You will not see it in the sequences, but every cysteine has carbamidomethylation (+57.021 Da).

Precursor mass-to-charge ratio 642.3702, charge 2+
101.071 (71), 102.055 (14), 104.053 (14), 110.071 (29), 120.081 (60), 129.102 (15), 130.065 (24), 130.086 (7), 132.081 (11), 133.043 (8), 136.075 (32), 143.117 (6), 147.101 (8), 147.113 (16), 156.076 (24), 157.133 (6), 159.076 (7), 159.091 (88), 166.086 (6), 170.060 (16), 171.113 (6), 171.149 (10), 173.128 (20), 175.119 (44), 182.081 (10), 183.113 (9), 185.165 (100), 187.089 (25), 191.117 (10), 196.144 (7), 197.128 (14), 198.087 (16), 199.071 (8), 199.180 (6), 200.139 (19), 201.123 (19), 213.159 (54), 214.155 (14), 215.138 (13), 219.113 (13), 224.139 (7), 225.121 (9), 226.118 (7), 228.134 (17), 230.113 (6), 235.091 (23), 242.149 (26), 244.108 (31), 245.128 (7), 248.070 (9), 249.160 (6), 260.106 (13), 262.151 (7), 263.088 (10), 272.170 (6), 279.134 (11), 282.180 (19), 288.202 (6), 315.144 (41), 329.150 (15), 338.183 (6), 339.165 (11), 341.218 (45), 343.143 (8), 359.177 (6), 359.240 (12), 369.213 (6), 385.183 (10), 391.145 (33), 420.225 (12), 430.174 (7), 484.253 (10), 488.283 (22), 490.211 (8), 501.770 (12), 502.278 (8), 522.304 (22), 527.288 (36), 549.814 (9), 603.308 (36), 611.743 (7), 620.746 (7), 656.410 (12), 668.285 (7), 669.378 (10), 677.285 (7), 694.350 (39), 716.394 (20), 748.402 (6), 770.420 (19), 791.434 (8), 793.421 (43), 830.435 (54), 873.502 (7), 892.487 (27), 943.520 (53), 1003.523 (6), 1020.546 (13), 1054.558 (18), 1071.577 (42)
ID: VIQLNIDEAIR
Match probability: 99%
Modified residues: none | Elemental formula: C56H98N16O18 | Mass error: +1.0 ppm | Matched intensity: 33% | Backbone bonds with an ion: 9 of 10 | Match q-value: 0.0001 | Neutral mass: 1282.726 Da | Residues the ladder does not order: V1-I2
Peak annotations: 175.119 y1, 288.202 y2, 359.240 y3, 488.283 y4, 603.308 y5, 716.394 y6, 830.435 y7, 943.520 y8, 1071.577 y9, 213.159 b2, 341.218 b3, 1054.558 y9-NH3, 527.288 y9-H2O++, 185.165 a2, 101.071 Q immonium, 102.055 E immonium

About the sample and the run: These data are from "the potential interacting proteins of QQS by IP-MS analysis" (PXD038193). Sample: Arabidopsis thaliana. Protease: trypsin. Instrument and fragmentation method: LTQ, HCD.